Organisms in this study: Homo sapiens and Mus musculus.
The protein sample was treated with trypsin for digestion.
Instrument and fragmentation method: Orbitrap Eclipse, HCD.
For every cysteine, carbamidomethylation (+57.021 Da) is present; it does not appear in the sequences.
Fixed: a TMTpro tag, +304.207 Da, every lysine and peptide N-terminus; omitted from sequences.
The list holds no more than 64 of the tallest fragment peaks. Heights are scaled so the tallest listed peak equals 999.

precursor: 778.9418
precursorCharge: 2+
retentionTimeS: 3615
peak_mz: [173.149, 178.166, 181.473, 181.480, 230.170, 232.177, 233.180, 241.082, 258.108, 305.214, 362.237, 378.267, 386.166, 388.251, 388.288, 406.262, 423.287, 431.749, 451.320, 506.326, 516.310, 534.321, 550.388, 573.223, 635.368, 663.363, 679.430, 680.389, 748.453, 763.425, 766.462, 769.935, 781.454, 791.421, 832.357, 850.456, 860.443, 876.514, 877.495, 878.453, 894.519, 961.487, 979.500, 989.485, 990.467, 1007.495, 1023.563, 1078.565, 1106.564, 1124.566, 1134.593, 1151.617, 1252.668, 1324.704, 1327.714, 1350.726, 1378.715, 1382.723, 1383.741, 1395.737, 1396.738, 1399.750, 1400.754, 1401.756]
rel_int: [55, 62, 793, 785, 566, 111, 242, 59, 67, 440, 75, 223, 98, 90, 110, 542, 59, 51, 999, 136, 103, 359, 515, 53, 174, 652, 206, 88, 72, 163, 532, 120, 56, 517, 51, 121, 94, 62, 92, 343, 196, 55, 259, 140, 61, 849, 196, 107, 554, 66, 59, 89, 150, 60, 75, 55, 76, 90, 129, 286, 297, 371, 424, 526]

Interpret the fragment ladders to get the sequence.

Precursor at m/z 778.9418 and 2+, hence neutral mass 1555.869 Da.

Reading the y ions from the C-terminus, with water plus a proton (19.018) as the start:
y1 451.320: +432.302 = K(+304.21)
y2 550.388: +99.068 = V
y3 679.430: +129.042 = E
y4 766.462: +87.032 = S
y5 894.519: +128.057 = Q
y6 1023.563: +129.044 = E
y7 1151.617: +128.054 = Q
Gap from the last y ion to MH+: 405.26 = T with the terminal +304.21

b ions, from the N-terminus, starting at a proton (1.007):
b1 406.262: +405.255 = T with the terminal +304.21
b2 534.321: +128.059 = Q
b3 663.363: +129.042 = E
b4 791.421: +128.058 = Q
b5 878.453: +87.032 = S
b6 1007.495: +129.042 = E
b7 1106.564: +99.069 = V
Beyond the last b ion, up to the whole peptide (MH+, less water): 432.30 = K(+304.21)

TQEQSEVK matches; calculated mass 1555.870 Da.

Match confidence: 0.99
Matched peaks:
451.320	y1 +K
550.388	y2 +V
679.430	y3 +E
766.462	y4 +S
894.519	y5 +Q
1023.563	y6 +E
1151.617	y7 +Q
406.262	b1 +T
534.321	b2 +Q
663.363	b3 +E
791.421	b4 +Q
878.453	b5 +S
1007.495	b6 +E
1106.564	b7 +V
748.453	y4-18
876.514	y5-18
877.495	y5-17
1134.593	y7-17
516.310	b2-18
860.443	b5-18
989.485	b6-18
990.467	b6-17
378.267	a1
506.326	a2
635.368	a3
763.425	a4
850.456	a5
979.500	a6
1078.565	a7
769.935	prec-18(2+)
258.108	internal QE
386.166	internal QEQ
305.214	whole tag